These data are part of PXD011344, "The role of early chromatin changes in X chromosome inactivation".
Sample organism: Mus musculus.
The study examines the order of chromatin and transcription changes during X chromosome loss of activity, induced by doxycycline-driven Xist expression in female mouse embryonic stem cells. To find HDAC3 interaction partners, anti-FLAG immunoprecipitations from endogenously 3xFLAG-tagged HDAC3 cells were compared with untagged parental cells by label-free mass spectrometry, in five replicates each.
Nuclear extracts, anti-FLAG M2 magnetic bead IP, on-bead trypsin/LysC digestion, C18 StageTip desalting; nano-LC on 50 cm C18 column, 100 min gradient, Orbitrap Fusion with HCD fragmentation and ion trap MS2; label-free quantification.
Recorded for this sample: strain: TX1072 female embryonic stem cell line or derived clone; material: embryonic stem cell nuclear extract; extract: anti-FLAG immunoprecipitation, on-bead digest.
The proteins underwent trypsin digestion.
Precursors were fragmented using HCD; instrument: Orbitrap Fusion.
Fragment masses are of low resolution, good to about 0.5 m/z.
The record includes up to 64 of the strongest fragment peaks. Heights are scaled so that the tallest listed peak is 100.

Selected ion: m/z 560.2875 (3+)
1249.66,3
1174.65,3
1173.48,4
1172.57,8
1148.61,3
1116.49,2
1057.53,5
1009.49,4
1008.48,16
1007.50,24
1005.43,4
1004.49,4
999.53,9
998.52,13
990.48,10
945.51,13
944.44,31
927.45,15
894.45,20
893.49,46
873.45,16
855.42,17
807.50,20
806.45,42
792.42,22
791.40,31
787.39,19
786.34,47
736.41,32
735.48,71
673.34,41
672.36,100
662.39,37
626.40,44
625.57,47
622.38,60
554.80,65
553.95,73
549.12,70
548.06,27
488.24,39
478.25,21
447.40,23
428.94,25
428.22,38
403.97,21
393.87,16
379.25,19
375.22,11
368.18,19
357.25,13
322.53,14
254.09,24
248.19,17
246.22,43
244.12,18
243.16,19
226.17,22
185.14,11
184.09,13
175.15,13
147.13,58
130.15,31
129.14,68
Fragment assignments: b6 = 672.36, y6 = 735.48, y1-H2O = 129.14, y5 = 622.38, y1 = 147.13, b7 = 786.34, y8 = 893.49, y7 = 806.45, b6 M+1 = 673.34, b4 = 488.24, y6 M+1 = 736.41, b9 = 944.44, y4²⁺ = 254.09, y9 = 1007.50, y8²⁺ = 447.40, b13³⁺ = 478.25, y7²⁺ = 403.97, y8 M+1 = 894.45, y7 M+1 = 807.50, b7 M+1 = 787.39, y3 = 379.25, b8-H2O = 855.42, y2 = 248.19, y9 M+1 = 1008.48, b8 = 873.45, b7²⁺ = 393.87, b9-NH3 = 927.45, b9 M+1 = 945.51, y9-NH3 = 990.48, b11 = 1172.57, b10 = 1057.53, b11 M+1 = 1173.48
Potential peptides: {"ERSDALNSAIDKMTK": "98%"}
Formula: C68H119N21O26S | Theoretical neutral mass: 1677.8356 Da | Intensity explained: 56% | Bonds covered: 10 of 14 | Protein: Catenin alpha-1 (Ctnna1, P26231) | Location: 359-373